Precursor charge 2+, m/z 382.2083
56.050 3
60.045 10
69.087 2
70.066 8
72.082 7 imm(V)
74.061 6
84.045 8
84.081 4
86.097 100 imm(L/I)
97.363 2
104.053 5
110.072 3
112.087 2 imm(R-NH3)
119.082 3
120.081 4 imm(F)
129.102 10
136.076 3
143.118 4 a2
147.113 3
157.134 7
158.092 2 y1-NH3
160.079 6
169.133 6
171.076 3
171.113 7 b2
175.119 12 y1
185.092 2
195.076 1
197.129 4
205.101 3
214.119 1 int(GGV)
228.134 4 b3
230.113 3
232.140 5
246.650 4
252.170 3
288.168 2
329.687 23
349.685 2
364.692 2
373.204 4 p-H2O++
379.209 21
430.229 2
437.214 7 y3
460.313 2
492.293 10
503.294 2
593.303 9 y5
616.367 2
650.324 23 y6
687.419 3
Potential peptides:
* LGGVFDR (95%)
Molecular formula: C34H54N10O10; Calculated monoisotopic mass: 762.4024 Da; Precursor error: -0.5 ppm; Share of listed intensity explained: 50%; Backbone bonds with an ion: 5 of 6; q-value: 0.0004; Organism: Paracoccus denitrificans

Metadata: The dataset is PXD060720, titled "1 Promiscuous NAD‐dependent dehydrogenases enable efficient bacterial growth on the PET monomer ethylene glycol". In terms of species, the sample is from Paracoccus denitrificans SD1. The proteins were cleaved with trypsin. MS/MS on Orbitrap Exploris 480, fragmentation by HCD.